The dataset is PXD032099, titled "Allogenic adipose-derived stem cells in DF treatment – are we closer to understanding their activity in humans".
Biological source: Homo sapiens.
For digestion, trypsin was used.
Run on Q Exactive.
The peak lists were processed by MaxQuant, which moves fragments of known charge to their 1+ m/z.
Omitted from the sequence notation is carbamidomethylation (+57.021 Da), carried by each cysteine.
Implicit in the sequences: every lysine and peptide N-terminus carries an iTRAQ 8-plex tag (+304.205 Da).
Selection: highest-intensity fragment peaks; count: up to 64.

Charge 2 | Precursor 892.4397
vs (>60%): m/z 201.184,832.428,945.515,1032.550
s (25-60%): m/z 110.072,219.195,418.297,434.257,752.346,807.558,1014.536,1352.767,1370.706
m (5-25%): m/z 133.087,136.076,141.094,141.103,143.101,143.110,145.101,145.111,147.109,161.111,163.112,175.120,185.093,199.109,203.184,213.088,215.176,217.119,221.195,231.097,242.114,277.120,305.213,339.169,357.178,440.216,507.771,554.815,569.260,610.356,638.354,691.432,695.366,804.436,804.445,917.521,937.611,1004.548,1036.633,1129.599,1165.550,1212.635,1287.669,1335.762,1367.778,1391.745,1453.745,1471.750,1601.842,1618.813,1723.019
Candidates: {"EGFGHLSPTGTTEF": "high"}
Formula: C73[13C]7H118N19[15N]O26 | Theoretical neutral mass: 1782.8731 Da | Share of listed intensity explained: 51% | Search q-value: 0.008 | Protein match: Fibrinogen gamma chain (FGG, P02679) | Protein's organism: Homo sapiens | Measured neutral mass: 1782.865 Da | Specificity: one end was not made by the enzyme | Residues whose order the peaks leave open: G2-F3, T9-G10, T11-E13
Peak assignments:
m/z 110.072: imm H
m/z 185.093: internal SP
m/z 199.109: internal PT
m/z 213.088: internal TE-H2O
m/z 231.097: internal TE
m/z 277.120: y2-H2O
m/z 305.213: cleaved tag
m/z 357.178: internal PTGT
m/z 434.257: b1
m/z 507.771: b7-H2O²⁺
m/z 610.356: a3
m/z 638.354: b3
m/z 695.366: b4
m/z 752.346: y7
m/z 804.436: a5
m/z 832.428: b5
m/z 917.521: a6
m/z 945.515: b6
m/z 1004.548: a7
m/z 1014.536: b7-H2O
m/z 1032.550: b7
m/z 1129.599: b8
m/z 1212.635: b9-H2O
m/z 1287.669: b10
m/z 1370.706: b11-H2O
m/z 1471.750: b12-H2O
m/z 1618.813: b13